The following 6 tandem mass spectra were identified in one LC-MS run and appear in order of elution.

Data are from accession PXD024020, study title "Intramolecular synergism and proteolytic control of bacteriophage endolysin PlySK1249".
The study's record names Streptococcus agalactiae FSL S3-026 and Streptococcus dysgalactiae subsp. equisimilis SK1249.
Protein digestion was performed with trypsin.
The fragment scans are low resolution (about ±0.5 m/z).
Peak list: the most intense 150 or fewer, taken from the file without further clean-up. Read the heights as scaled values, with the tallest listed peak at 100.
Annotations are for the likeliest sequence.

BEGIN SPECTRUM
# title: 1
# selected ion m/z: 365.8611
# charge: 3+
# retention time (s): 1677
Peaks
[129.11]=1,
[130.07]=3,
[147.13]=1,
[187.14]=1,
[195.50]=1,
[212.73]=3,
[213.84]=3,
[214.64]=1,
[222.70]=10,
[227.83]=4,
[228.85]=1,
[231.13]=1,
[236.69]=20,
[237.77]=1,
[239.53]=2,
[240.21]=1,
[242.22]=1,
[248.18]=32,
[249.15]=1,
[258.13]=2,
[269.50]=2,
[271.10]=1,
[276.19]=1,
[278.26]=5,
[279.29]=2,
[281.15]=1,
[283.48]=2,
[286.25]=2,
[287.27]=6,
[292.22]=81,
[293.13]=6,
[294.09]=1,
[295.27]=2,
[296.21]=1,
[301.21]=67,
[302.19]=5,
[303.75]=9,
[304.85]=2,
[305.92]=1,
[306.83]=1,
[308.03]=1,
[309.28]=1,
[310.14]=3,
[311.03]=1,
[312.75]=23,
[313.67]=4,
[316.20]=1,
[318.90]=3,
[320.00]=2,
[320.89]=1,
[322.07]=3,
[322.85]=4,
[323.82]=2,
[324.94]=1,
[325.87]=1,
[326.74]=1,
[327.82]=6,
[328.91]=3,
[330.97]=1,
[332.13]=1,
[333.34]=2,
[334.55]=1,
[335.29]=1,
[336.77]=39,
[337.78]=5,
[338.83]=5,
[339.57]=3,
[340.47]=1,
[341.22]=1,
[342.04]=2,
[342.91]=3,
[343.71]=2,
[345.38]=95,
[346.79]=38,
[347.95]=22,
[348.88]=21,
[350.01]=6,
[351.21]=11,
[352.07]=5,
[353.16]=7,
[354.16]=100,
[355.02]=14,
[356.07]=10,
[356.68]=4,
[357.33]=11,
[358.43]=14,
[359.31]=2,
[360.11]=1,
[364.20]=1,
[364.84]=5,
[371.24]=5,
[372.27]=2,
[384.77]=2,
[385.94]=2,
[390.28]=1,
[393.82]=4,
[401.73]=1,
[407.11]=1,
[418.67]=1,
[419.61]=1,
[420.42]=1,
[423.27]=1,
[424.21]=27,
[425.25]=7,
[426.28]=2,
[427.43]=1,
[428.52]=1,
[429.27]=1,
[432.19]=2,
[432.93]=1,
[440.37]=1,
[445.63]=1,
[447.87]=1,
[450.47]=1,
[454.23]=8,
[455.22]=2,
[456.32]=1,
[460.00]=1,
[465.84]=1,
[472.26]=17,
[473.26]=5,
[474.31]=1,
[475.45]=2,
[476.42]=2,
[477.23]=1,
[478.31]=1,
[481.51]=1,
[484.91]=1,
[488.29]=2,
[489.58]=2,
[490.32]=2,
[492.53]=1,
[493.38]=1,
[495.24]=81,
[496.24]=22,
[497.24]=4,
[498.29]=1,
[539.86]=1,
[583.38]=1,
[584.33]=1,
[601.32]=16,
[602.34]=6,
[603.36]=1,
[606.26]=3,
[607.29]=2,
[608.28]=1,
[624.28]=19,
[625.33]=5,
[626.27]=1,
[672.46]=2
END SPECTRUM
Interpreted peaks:
310.14	y2 +YK
424.21	y3 +N
495.24	y4 +A
248.18	y4 2+
624.28	y5 +E
312.75	y5 2+
371.24	b3 +KEL
472.26	b4 +T
236.69	b4 2+
601.32	b5 +E
301.21	b5 2+
336.77	b6 2+ +A
303.75	y5-H2O 2+
292.22	y2-H2O or b5-H2O 2+
354.16	b3-NH3 or y6-H2O 2+
425.25	y3 isotope
473.26	b4 isotope
496.24	y4 isotope
602.34	b5 isotope
625.33	y5 isotope
Hits:
1. KELTEANYK, probability 99%
Formula: C48H78N12O17
Mass error: +0.6 ppm

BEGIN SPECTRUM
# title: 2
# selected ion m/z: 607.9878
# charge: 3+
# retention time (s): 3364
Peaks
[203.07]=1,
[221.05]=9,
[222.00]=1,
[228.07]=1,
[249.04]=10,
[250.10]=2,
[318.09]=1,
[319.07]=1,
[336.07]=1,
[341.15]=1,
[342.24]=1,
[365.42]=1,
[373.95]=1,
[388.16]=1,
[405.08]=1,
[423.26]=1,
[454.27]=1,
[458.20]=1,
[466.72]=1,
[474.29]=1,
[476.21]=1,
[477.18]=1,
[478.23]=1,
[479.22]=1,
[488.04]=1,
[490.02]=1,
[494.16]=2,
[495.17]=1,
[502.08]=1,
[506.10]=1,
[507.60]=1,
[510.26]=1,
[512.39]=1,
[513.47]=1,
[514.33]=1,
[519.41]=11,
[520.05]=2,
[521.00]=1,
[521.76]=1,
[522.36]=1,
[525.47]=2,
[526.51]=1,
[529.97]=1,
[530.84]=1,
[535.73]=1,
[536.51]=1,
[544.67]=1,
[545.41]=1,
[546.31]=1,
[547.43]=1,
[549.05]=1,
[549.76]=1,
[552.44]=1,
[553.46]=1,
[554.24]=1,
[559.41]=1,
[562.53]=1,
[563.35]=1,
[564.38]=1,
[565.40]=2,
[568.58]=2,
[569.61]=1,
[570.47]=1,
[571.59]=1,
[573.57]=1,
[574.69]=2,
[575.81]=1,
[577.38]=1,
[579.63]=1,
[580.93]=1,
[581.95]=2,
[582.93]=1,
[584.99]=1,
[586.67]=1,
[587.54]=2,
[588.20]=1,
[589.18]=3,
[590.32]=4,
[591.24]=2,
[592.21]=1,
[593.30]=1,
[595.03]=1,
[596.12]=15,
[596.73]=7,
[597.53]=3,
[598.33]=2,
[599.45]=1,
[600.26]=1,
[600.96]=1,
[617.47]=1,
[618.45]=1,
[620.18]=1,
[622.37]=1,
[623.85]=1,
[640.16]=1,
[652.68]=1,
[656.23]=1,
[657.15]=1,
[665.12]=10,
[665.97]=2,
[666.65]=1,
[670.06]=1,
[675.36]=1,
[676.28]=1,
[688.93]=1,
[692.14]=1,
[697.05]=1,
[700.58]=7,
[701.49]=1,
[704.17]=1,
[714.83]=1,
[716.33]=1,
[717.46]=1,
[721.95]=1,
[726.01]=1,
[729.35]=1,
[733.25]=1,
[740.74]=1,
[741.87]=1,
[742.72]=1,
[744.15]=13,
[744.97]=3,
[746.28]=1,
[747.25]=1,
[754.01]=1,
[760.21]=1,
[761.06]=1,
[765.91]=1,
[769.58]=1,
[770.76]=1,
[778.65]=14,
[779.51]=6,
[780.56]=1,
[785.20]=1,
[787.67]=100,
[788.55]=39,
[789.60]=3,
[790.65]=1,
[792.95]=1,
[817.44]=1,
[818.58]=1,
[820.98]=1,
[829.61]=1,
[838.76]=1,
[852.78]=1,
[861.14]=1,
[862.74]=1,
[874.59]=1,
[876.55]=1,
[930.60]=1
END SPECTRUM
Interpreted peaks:
665.12	y12 2+
700.58	y13 2+ +A
744.15	y14 2+ +S
787.67	y15 2+ +S
249.04	b2 +TF
778.65	y15-H2O 2+
519.41	y15-H2O 3+
221.05	a2
Hits:
1. TFSSAQAAQLTYVIGHK, probability 90%
Formula: C82H128N22O25
Mass error: -0.3 ppm

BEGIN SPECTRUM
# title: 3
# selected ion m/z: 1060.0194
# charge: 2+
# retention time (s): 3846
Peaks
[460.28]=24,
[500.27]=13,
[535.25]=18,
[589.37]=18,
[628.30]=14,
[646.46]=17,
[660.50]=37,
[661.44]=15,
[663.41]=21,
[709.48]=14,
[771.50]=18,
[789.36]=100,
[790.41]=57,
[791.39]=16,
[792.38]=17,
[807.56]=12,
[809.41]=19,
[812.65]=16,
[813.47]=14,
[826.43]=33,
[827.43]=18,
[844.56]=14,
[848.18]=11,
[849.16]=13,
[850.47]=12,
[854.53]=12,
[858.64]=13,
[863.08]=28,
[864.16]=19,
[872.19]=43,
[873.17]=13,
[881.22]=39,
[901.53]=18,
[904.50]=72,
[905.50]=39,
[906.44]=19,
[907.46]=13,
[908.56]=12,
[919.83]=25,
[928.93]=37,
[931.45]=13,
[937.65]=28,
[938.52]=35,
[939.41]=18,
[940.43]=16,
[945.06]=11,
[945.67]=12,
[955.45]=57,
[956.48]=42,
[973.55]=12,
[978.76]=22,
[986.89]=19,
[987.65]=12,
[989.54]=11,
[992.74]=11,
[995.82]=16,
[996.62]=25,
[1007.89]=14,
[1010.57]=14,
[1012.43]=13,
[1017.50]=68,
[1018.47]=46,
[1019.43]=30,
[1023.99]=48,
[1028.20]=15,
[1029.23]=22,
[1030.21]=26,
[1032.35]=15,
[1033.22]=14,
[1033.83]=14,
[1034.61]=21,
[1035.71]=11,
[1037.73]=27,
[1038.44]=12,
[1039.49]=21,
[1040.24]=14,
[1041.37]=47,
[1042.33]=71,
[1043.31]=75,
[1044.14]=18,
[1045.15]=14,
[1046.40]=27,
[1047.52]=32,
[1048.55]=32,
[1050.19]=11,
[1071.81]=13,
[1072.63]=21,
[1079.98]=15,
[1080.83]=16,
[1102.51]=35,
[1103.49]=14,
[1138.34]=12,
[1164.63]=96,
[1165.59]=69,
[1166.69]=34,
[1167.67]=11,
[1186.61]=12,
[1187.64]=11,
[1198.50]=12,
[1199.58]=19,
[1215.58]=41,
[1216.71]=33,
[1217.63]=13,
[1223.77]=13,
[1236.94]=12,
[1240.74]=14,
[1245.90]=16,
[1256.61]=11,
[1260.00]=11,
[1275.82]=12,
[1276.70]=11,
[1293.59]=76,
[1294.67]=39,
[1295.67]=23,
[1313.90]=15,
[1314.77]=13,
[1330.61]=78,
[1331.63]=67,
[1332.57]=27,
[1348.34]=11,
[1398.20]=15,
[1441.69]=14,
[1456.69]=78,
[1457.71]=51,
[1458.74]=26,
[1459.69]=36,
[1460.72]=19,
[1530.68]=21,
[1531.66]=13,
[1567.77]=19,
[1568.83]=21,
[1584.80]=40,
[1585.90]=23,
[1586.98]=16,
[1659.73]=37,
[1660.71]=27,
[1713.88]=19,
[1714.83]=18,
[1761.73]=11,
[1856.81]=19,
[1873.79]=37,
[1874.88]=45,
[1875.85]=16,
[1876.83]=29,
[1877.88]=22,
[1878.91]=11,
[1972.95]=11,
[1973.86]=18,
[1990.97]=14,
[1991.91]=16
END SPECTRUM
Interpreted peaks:
460.28	y4
589.37	y5 +E
660.50	y6 +A
789.36	y7 +E
904.50	y8 +D
1017.50	y9 +L
1164.63	y10 +F
1293.59	y11 +E
1456.69	y12 +Y
1584.80	y13 +Q
1713.88	y14 +E
1876.83	y15 +Y
1990.97	y16 +N
535.25	b4
663.41	b5 +Q
826.43	b6 +Y
955.45	b7 +E
1102.51	b8 +F
1215.58	b9 +L
1330.61	b10 +D
1459.69	b11 +E
1530.68	b12 +A
1659.73	b13 +E
1873.79	b15 +TI
1972.95	b16 +V
1567.77	y13-NH3
809.41	b6-NH3
1198.50	b9-NH3
1441.69	b11-H2O
1856.81	b15-NH3
661.44	y6 isotope
790.41	y7 isotope
827.43	b6 isotope
905.50	y8 isotope
956.48	b7 isotope
1018.47	y9 isotope
1103.49	b8 isotope
1165.59	y10 isotope
1216.71	b9 isotope
1294.67	y11 isotope
1331.63	b10 isotope
1457.71	y12 isotope
1460.72	b11 isotope
1531.66	b12 isotope
1568.83	y13-NH3 isotope
1585.90	y13 isotope
1660.71	b13 isotope
1714.83	y14 isotope
1874.88	b15 isotope
1877.88	y15 isotope
1991.91	y16 isotope
Hits:
1. KNYEQYEFLDEAETIVK, probability 99%
Formula: C96H143N21O33
Mass error: +4.0 ppm

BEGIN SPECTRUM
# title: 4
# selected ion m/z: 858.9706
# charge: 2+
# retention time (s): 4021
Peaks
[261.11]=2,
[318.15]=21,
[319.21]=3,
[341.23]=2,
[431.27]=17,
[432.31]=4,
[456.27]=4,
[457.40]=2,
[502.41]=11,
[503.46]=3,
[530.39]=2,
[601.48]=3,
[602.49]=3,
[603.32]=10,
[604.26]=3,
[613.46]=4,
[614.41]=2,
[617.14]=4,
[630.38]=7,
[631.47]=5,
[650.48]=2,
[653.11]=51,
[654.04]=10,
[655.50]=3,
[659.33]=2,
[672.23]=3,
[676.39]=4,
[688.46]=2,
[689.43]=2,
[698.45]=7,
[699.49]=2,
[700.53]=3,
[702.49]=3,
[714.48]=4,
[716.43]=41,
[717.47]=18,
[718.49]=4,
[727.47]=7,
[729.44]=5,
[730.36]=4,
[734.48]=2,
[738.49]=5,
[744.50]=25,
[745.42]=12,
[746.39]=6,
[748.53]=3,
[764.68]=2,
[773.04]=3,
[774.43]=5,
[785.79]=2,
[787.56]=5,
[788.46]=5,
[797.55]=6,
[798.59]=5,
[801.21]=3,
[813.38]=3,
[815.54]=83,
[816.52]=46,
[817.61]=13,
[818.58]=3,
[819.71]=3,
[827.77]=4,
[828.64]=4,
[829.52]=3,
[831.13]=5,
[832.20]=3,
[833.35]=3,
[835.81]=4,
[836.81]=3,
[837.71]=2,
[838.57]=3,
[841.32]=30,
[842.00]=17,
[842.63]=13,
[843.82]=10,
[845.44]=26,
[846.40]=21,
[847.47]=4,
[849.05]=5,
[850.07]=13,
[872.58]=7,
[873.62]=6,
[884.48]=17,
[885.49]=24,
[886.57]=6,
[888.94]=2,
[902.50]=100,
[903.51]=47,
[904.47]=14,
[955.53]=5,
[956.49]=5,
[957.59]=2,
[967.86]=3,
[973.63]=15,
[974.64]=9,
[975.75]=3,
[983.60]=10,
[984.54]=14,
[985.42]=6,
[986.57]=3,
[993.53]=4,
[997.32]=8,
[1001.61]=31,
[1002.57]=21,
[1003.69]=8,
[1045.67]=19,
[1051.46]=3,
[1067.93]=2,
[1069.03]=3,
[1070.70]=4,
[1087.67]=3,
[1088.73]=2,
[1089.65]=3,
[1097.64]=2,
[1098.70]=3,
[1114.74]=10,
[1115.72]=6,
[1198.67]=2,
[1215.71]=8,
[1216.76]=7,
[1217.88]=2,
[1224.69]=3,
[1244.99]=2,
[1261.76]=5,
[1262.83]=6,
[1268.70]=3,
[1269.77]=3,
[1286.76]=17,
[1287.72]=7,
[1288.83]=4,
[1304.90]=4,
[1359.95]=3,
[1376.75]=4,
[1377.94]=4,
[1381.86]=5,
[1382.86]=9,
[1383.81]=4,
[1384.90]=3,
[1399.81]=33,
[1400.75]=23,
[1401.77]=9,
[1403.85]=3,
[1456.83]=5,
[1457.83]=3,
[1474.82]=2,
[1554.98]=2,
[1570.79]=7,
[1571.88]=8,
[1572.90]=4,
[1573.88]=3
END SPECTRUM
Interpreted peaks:
261.11	y2 +NK
318.15	y3 +G
431.27	y4 +L
502.41	y5 +A
630.38	y6 +Q
744.50	y7 +N
845.44	y8 +T
902.50	y9 +G
1001.61	y10 +V
1114.74	y11 +I
1261.76	y12 +F
1376.75	y13 +D
341.23	b4
456.27	b5 +D
603.32	b6 +F
716.43	b7 +I
815.54	b8 +V
872.58	b9 +G
973.63	b10 +T
1087.67	b11 +N
1215.71	b12 +Q
1286.76	b13 +A
1399.81	b14 +L
1456.83	b15 +G
1570.79	b16 +N
884.48	y9-H2O
885.49	y9-NH3
983.60	y10-H2O
984.54	y10-NH3
1097.64	y11-NH3
698.45	b7-H2O
797.55	b8-H2O
955.53	b10-H2O
1198.67	b12-NH3
1268.70	b13-H2O
1381.86	b14-H2O
1382.86	b14-NH3
688.46	a7
850.07	precursor-H2O 2+
432.31	y4 isotope
503.46	y5 isotope
604.26	b6 isotope
699.49	b7-H2O isotope
717.47	b7 isotope
745.42	y7 isotope
816.52	b8 isotope
886.57	y9-NH3 isotope
903.51	y9 isotope
974.64	b10 isotope
985.42	y10-NH3 isotope
1002.57	y10 isotope
1088.73	b11 isotope
1115.72	y11 isotope
1216.76	b12 isotope
1287.72	b13 isotope
1377.94	y13 isotope
1383.81	b14-NH3 isotope
1400.75	b14 isotope
1571.88	b16 isotope
Hits:
1. GLAVDFIVGTNQALGNK, probability 99%
Formula: C76H125N21O24
Mass error: +3.5 ppm

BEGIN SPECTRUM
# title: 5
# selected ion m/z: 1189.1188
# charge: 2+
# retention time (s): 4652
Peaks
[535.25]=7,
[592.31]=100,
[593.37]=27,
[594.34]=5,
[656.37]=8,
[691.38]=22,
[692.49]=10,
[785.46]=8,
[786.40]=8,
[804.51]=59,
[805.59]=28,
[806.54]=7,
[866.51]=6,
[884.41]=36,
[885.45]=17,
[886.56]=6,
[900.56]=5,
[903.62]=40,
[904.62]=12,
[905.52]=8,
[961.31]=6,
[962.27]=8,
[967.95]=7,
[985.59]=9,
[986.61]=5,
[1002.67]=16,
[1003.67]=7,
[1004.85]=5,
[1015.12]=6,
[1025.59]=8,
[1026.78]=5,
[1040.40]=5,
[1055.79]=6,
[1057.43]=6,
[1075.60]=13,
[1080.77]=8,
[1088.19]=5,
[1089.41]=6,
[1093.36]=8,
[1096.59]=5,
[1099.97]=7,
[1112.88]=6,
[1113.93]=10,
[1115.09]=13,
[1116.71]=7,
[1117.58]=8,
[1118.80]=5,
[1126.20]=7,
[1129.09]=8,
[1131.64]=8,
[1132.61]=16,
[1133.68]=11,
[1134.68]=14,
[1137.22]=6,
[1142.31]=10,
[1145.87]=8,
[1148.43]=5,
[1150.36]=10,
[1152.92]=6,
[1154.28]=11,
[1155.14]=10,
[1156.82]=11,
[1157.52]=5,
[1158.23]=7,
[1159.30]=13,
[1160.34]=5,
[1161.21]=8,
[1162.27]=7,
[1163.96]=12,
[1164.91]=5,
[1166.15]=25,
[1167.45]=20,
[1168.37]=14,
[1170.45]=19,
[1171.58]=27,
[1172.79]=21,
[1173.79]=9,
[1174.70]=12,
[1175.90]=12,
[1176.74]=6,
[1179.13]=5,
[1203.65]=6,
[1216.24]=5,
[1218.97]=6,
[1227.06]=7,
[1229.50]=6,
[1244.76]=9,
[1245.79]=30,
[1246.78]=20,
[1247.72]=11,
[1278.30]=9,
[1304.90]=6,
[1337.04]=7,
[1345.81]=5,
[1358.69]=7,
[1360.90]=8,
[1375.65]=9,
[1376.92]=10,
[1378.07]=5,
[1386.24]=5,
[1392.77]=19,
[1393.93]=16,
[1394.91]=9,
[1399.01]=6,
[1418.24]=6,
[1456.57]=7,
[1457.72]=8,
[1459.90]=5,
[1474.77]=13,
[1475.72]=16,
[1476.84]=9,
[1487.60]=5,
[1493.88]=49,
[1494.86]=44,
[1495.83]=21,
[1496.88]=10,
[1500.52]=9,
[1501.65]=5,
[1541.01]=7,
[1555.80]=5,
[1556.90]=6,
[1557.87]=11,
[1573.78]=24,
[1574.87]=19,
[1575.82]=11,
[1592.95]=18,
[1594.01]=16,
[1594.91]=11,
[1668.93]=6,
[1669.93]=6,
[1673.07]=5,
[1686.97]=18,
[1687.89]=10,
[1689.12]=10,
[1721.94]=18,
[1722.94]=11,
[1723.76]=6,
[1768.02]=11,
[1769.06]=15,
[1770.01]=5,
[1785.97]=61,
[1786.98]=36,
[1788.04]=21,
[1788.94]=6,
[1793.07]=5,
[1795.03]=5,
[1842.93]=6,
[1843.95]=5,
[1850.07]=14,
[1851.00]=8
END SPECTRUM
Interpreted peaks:
535.25	y5
592.31	y6 +G
691.38	y7 +V
804.51	y8 +L
903.62	y9 +V
1002.67	y10 +V
1131.64	y11 +E
1245.79	y12 +N
1392.77	y13 +F
1493.88	y14 +T
1592.95	y15 +V
1721.94	y16 +E
1793.07	y17 +A
1850.07	y18 +G
1025.59	y20 2+ +EA
656.37	b7
785.46	b8 +E
884.41	b9 +V
1132.61	b11 +TF
1375.65	b13 +NE
1474.77	b14 +V
1573.78	b15 +V
1686.97	b16 +L
1785.97	b17 +V
1842.93	b18 +G
866.51	b9-H2O
1358.69	b13-NH3
1457.72	b14-NH3
1555.80	b15-H2O
1668.93	b16-H2O
1768.02	b17-H2O
985.59	b10 or y10-NH3
593.37	y6 isotope
692.49	y7 isotope
805.59	y8 isotope
885.45	b9 isotope
904.62	y9 isotope
1003.67	y10 isotope
1133.68	b11 isotope
1246.78	y12 isotope
1393.93	y13 isotope
1494.86	y14 isotope
1594.01	y15 isotope
1687.89	b16 isotope
1722.94	y16 isotope
1786.98	b17 isotope
1843.95	b18 isotope
1851.00	y18 isotope
Hits:
1. LDVEAGAEVTFNEVVLVGGETTK, probability 99%
Formula: C104H169N25O38
Mass error: +7.2 ppm

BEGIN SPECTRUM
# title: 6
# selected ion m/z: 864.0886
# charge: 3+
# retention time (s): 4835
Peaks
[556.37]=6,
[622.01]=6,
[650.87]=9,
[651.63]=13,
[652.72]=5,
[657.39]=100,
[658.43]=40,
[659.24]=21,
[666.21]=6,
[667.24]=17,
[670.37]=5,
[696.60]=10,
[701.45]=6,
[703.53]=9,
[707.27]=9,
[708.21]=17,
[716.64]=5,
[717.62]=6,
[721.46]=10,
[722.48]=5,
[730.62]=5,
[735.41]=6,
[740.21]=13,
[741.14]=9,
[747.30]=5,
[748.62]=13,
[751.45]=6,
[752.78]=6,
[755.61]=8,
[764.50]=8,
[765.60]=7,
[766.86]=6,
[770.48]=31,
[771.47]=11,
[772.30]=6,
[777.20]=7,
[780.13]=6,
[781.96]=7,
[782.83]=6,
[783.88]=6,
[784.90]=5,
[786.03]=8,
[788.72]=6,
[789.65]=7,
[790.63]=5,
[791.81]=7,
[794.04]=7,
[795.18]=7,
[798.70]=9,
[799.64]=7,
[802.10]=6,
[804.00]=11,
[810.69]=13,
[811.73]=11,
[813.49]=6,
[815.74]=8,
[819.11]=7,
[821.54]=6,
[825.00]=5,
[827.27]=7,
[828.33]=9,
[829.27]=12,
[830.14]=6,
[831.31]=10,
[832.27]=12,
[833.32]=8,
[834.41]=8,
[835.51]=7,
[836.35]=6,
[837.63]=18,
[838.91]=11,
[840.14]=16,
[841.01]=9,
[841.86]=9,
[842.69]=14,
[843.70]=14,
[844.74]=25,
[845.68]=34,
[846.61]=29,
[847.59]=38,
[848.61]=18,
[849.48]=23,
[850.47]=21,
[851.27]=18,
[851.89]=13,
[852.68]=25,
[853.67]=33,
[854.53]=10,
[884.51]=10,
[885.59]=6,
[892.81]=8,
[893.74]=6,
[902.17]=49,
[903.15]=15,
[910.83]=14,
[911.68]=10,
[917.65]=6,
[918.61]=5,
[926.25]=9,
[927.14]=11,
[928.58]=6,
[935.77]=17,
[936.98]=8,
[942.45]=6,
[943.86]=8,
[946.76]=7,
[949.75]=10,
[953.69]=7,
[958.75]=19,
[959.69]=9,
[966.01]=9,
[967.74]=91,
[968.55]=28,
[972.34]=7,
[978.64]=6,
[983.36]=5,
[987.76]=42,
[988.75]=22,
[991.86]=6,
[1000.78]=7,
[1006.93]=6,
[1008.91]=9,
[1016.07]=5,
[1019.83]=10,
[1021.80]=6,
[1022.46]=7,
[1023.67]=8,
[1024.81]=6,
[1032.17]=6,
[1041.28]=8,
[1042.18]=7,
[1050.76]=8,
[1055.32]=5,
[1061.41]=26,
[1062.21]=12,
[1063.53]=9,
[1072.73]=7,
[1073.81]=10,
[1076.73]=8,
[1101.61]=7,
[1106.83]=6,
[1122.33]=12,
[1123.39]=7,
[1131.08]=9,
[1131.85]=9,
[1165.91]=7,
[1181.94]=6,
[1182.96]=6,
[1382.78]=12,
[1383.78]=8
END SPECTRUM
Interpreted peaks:
657.39	y6
770.48	y7 +I
917.65	y8 +F
1061.41	y10 +GS
696.60	y13 2+ +NTD
810.69	y15 2+ +DL
853.67	y16 2+ +S
935.77	y17 2+ +Y
1008.91	y18 2+ +F
1131.08	y20 2+ +PF
721.46	b6
884.51	b7 +Y
837.63	b15 2+
967.74	b17 2+ +FI
902.17	b16-H2O 2+
658.43	y6 isotope
722.48	b6 isotope
771.47	y7 isotope
885.59	b7 isotope
Hits:
1. ESLPFFYSDLNTDGSFIPLGENK, probability 90%
Formula: C119H172N26O39
Mass error: +6.4 ppm